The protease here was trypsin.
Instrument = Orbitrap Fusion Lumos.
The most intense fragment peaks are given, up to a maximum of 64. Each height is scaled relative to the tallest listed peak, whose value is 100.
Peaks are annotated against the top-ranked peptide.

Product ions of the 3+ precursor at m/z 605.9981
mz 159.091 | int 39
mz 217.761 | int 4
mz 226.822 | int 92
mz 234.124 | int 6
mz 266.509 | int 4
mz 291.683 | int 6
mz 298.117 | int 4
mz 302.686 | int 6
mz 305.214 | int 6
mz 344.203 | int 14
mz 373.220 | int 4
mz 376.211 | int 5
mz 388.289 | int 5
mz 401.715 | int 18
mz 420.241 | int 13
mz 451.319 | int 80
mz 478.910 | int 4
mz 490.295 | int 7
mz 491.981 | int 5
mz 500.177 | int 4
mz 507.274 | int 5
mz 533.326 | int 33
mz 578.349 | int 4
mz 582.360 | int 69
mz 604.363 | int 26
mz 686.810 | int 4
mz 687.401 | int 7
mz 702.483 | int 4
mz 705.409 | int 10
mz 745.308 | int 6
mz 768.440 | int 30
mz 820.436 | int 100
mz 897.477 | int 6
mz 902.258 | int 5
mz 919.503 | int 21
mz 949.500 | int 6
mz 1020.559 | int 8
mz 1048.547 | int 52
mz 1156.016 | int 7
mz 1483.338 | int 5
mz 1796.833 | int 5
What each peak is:
y1: 451.319
y2: 582.360
y2++: 291.683
y3: 768.440
y4: 897.477
b1: 420.241
b2: 533.326
b3: 604.363
b4: 705.409
b5: 820.436
b6: 919.503
b7: 1048.547
y3-NH3++: 376.211
b4-H2O: 687.401
a7: 1020.559
imm(W): 159.091
intact tag: 305.214
Top hit: [TMTpro]-DIATN[Deamidated]VEWMK[TMTpro]
P(correct): 0.99
Precursor error: -0.5 ppm | Intensity explained: 69% | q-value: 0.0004 | Source protein: Peptidoglycan-associated lipoprotein (pal, Q6MQ51) | Protein positions: 80-89 | Taxon: Bdellovibrio bacteriovorus | Observed mass: 1814.972 Da | Residues the ladder does not order: none